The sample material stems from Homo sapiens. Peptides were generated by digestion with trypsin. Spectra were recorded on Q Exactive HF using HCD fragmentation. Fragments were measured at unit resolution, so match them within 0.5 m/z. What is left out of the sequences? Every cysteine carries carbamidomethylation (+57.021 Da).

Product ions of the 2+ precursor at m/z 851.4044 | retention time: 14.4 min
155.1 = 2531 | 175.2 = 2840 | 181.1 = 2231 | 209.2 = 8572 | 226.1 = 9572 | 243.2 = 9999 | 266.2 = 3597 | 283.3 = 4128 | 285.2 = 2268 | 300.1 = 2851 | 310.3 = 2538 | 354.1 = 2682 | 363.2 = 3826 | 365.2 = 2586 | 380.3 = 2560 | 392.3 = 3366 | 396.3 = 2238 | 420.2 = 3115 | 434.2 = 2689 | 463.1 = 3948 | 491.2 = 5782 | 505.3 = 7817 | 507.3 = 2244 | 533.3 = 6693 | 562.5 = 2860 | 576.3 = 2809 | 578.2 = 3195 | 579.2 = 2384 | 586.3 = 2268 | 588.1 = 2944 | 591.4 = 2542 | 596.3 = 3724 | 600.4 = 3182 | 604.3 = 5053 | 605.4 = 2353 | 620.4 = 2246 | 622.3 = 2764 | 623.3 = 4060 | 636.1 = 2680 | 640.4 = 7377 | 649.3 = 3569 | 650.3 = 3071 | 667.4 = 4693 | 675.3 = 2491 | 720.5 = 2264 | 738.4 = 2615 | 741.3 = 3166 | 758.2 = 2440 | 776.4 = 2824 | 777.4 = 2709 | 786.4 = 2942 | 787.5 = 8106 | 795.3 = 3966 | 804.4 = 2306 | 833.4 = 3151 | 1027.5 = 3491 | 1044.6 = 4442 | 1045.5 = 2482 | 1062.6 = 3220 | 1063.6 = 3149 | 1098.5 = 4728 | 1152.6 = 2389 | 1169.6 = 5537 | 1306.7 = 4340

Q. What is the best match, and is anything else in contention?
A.
#1 IGPQHAATNATHAGNQGG, probability 0.99

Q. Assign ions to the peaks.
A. y3-H2O (243.2) | b4 (396.3) | a5 or y11-H2O++ (505.3) | b5 (533.3) | a6 (576.3) | b6-H2O (586.3) | b12++ (600.4) | b6 (604.3) | b6 isotope (605.4) | y7-H2O (622.3) | y7 (640.4) | b7 (675.3) | y8 (741.3) | b8 (776.4) | y11 (1027.5) | b11 (1062.6) | y12 (1098.5) | y13-NH3 (1152.6) | y13 (1169.6) | y14 (1306.7)

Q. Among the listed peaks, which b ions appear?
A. b4, b5, b6, b7, b8, b11 and b12.

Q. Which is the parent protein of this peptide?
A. Ras-related protein Rab-2A (RAB2A, P61019), residues 187 to 204.